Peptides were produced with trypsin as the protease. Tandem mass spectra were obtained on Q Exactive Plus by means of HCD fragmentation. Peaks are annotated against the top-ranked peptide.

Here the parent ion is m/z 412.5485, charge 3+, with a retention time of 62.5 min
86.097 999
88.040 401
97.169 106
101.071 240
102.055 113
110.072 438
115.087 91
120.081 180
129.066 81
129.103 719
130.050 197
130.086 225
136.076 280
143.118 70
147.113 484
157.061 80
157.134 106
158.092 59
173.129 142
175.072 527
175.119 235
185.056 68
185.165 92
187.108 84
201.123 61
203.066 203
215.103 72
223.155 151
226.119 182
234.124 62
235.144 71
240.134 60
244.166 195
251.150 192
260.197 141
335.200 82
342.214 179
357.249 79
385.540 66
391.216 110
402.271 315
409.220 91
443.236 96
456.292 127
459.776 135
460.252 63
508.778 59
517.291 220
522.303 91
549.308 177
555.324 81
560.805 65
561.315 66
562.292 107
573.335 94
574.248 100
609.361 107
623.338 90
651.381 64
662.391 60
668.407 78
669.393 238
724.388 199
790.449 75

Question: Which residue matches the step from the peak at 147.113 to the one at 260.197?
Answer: Gap 113.084: leucine or isoleucine (L/I), residue mass 113.084.

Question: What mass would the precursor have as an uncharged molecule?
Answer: 1234.624 Da, calculated as (m/z − 1.00728) × 3.

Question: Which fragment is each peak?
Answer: {"L/I immonium": 86.097, "a_1": 88.040, "Q immonium": 101.071, "y_1-H2O": 129.103, "y_1-NH3": 130.086, "y_1": 147.113, "a_2": 175.072, "b_2-H2O": 185.056, "b_2": 203.066, "y_2": 260.197, "p-CH4SO+++": 391.216, "y_4": 402.271, "y_8++": 459.776, "y_9-NH3++": 508.778, "y_9++": 517.291, "y_5": 549.308, "y_10++": 560.805, "b_5": 574.248, "y_6": 662.391, "y_7": 790.449}

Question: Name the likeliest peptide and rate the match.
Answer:
  DSDKQIM[Oxidation]AALK, probability 0.99

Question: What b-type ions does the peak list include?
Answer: b2 and b5.

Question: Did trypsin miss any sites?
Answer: It contains 1, located after K4.

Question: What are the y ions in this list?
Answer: y1, y2, y4, y5, y6, y7, y8, y9 and y10.

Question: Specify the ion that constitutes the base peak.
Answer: Ion: L/I immonium. m/z: 86.097. Corresponds to the immonium ion of leucine or isoleucine.